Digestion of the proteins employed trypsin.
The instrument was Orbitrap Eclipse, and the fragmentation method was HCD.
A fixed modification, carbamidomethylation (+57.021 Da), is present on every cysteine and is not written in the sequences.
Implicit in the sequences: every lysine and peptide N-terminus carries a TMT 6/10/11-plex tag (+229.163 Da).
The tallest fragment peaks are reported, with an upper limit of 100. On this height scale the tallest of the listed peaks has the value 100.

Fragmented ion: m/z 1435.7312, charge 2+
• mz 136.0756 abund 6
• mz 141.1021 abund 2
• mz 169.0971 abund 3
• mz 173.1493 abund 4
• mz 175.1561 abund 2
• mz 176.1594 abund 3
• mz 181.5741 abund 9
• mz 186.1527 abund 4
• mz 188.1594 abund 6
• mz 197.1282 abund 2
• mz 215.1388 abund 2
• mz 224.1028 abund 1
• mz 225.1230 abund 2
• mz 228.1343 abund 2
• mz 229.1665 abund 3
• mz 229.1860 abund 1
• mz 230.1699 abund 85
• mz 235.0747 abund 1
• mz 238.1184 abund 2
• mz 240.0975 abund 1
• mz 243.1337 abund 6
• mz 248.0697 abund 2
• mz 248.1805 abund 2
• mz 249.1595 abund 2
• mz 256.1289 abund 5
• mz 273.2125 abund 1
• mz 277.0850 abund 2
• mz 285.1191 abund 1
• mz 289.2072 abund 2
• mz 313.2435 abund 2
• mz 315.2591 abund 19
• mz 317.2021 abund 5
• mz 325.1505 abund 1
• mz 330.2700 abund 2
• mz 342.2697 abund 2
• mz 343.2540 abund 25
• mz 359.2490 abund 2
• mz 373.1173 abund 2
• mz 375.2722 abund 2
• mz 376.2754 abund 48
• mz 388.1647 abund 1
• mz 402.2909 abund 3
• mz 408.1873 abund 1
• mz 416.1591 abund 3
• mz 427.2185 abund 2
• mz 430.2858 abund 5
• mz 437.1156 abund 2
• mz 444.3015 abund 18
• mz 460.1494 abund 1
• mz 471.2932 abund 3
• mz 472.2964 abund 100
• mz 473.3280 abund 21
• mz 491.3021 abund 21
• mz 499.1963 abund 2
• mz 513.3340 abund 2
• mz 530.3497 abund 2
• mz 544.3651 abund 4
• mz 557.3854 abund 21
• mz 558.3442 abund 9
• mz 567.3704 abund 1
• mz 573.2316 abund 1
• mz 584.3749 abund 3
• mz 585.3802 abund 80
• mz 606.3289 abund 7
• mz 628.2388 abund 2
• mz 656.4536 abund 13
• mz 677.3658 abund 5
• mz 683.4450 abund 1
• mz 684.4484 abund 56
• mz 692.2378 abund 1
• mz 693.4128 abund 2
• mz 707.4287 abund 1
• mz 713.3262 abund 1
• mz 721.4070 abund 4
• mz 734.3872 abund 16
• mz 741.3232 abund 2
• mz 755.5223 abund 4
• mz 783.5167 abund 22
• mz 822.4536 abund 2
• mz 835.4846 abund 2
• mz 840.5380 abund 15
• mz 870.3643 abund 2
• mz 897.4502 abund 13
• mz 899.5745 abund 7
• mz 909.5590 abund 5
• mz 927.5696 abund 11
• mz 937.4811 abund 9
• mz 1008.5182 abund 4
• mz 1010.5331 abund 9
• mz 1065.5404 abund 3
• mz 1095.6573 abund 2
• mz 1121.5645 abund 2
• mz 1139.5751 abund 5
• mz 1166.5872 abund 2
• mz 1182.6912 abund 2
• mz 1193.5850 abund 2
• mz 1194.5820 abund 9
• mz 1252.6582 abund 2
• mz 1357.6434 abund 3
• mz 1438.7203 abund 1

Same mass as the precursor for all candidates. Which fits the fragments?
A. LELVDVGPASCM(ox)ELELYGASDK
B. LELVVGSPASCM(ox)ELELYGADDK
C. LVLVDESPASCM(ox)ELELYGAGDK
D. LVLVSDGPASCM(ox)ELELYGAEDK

Option B: LELVVGSPASCM(ox)ELELYGADDK.

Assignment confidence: 99%
Peak labels: immonium Y at 136.0756 | internal-PA-CO at 141.1021 | internal-PA at 169.0971 | internal-EL-CO at 215.1388 | internal-EL-H2O at 225.1230 | tag ion at 230.1699 | internal-SPA-H2O at 238.1184 | internal-EL at 243.1337 | internal-SC at 248.0697 | internal-SPA at 256.1289 | internal-M(ox)E at 277.0850 | a1 at 315.2591 | b1 at 343.2540 | y1-NH3 at 359.2490 | y1 at 376.2754 | internal-PASC at 416.1591 | internal-CM(ox)E at 437.1156 | a2 at 444.3015 | b2 at 472.2964 | y2 at 491.3021 | a3 at 557.3854 | b3-H2O at 567.3704 | b3 at 585.3802 | y3 at 606.3289 | a4 at 656.4536 | y4 at 677.3658 | b4 at 684.4484 | internal-PASCM(ox)E at 692.2378 | y5 at 734.3872 | a5 at 755.5223 | b5 at 783.5167 | b6 at 840.5380 | y6 at 897.4502 | a7 at 899.5745 | b7-H2O at 909.5590 | b7 at 927.5696 | y7 at 1010.5331 | b9 at 1095.6573 | y8-H2O at 1121.5645 | y8 at 1139.5751 | b10 at 1182.6912 | y9 at 1252.6582
Probable second peptide in the scan: SIQYTDAGEYICTASNTIGQDSQSM(ox)YLEVQYAPK, charge 3, m/z 1436.02; its peaks: b2 at 430.2858 | y2 at 473.3280 | y3 at 544.3651 | b3 at 558.3442 | y4 at 707.4287 | b4 at 721.4070 | b5 at 822.4536 | y5 at 835.4846 | b6 at 937.4811 | b7 at 1008.5182 | b8 at 1065.5404 | b9 at 1194.5820 | b10 at 1357.6434